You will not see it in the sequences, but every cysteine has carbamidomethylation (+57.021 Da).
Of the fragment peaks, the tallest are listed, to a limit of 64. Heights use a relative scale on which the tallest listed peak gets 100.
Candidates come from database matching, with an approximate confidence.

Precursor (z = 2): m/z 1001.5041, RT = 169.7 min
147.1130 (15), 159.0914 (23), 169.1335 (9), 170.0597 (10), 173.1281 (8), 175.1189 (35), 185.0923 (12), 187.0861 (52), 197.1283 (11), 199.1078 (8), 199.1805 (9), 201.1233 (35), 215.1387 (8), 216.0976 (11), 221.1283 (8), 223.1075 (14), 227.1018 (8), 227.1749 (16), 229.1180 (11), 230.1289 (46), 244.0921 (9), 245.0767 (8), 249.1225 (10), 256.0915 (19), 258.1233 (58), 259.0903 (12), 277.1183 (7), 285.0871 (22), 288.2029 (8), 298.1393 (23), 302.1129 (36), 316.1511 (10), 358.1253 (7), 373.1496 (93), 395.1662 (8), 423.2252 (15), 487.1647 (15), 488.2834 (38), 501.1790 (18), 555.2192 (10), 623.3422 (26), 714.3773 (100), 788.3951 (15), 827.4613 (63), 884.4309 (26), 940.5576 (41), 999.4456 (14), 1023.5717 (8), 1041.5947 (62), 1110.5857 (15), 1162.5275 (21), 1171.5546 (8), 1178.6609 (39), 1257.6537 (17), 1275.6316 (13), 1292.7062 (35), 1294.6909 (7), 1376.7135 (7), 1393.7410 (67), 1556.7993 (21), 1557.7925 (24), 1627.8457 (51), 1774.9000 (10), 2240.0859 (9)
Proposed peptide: VPSSSSEAFSTSLVSLFEK [probable, 90%]
Modifications: none; Chemical formula: C89H140N20O32; Cleavages seen: 7 of 18; From protein: Rab GDP dissociation inhibitor (G4VC25); Protein positions: 118-136; Organism: Schistosoma mansoni; Precursor neutral mass: 2000.994 Da
Fragment assignments: 147.1130 -> y1+, 169.1335 -> a2+, 197.1283 -> b2+, 423.2252 -> y3+, 623.3422 -> y5+, 1023.5717 -> y9+, 1110.5857 -> y10+, 1257.6537 -> y11+

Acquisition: organism=Schistosoma mansoni. Sample details: material: male posterior third (back end); time: adult, 45 days after mouse infection; sex: male. Proteolytic enzyme: trypsin.